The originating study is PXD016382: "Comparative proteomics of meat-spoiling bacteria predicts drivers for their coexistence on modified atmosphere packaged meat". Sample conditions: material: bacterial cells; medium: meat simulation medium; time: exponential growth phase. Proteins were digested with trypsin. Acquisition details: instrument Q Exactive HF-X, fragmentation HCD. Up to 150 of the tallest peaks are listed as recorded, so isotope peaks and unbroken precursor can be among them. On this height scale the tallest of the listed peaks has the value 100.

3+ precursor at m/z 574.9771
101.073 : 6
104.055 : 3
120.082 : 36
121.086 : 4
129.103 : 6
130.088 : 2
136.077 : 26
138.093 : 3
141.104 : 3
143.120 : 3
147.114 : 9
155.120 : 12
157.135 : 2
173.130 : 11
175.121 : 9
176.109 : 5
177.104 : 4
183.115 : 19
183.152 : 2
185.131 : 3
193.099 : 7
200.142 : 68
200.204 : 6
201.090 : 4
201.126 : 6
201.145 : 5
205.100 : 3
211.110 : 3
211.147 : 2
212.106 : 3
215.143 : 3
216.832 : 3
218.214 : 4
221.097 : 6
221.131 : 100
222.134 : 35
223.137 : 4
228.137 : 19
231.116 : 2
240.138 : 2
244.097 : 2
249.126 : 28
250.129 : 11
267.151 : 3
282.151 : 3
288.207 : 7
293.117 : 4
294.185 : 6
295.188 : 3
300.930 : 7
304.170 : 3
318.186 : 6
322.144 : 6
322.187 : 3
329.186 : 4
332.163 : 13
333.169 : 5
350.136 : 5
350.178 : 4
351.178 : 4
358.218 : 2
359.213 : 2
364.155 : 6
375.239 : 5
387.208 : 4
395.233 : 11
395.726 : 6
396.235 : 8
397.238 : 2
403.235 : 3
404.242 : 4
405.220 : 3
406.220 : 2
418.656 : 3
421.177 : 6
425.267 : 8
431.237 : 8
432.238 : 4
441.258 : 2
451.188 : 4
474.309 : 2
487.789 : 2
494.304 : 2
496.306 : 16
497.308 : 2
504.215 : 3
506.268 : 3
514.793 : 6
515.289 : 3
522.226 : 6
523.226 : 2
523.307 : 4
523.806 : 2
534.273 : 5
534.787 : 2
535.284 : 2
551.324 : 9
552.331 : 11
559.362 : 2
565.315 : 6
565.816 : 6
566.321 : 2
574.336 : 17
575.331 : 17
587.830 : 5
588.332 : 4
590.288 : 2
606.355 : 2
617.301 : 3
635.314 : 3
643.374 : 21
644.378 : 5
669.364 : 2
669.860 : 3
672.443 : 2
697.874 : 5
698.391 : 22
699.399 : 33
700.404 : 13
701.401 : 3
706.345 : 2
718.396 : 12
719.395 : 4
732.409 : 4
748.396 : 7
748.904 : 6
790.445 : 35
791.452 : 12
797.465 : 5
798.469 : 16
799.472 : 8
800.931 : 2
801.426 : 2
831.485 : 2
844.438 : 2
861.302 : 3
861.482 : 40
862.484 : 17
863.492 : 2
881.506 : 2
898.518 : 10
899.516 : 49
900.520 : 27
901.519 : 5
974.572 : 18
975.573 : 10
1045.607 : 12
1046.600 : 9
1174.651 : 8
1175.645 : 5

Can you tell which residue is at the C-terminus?
That is arginine (R).

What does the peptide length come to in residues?
It contains 15 residues.

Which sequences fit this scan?
NLTGYEALAFFAHLR
Est. probability: 0.99

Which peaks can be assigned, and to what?
200.142 [a(2)], 861.482 [y(7)], 120.082 [Imm-F], 790.445 [y(6)], 136.077 [Imm-Y], 643.374 [y(5)], 228.137 [b(2)], 974.572 [y(8)], 862.484 [y(7) isotope], 496.306 [y(4)], 1045.607 [y(9)], 791.452 [y(6) isotope], 975.573 [y(8) isotope], 175.121 [y(1)], 425.267 [y(3)], 1174.651 [y(10)], 748.396 [y(13)^2+], 288.207 [y(2)], 748.904 [y(13)^2+ isotope], 514.793 [y(9)-NH3^2+], 322.144 [internal TGY], 421.177 [internal GYEA], 364.155 [internal YEA], 395.726 [y(6)^2+], 644.378 [y(5) isotope], 350.136 [internal GYE], 1175.645 [y(10) isotope], 587.830 [y(10)^2+], 697.874 [y(12)^2+], 588.332 [y(10)^2+ isotope], 121.086 [Imm-F isotope], 451.188 [internal TGYE], 523.307 [y(9)^2+], 329.186 [b(3)], 211.110 [b(2)-NH3], 669.860 [y(11)^2+ isotope], 669.364 [y(11)^2+], 487.789 [y(8)^2+], 863.492 [y(7) 2nd isotope], 523.806 [y(9)^2+ isotope], 497.308 [y(4) isotope], 844.438 [b(8)-H2O]
Likely interfering peptide: TFTVFGVTFK (2+), giving 147.114 [y(1)], 249.126 [b(2)], 294.185 [y(2)], 350.178 [b(3)], 395.233 [y(3)], 494.304 [y(4)], 551.324 [y(5)], 698.391 [y(6)], 797.465 [y(7)], 898.518 [y(8)]